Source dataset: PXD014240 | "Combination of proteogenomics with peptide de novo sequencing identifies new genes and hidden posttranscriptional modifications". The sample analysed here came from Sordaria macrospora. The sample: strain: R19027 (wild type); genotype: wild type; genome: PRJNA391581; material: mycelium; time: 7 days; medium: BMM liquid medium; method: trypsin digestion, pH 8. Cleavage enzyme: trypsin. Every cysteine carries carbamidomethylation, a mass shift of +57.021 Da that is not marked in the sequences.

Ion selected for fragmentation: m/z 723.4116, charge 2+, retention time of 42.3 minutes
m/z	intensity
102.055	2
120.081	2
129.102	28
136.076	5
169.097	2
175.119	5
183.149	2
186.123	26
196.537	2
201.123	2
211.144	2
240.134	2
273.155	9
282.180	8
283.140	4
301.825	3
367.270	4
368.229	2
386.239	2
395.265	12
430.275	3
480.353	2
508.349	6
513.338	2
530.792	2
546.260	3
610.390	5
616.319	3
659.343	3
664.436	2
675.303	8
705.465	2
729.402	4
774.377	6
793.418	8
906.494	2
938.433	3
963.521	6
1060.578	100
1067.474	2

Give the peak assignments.
y1 (175.119); y4 (430.275); y7 (793.418); y8 (906.494); y9 (963.521); y10 (1060.578); y10++ (530.792); b2 (201.123); b4 (386.239); b3-H2O (240.134); b4-H2O (368.229); int GK (186.123); int SGK (273.155); imm(E) (102.055); imm(F) (120.081)

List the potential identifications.
LSGKPGISFEAIAR
Chance of being right: 0.99
Alternative assignments: none
Likely also present: IHDHLLLEEEYVENQER/3 at m/z 722.69, with y4 (546.260); b5 (616.319); y5 (675.303); b6 (729.402); y6 (774.377)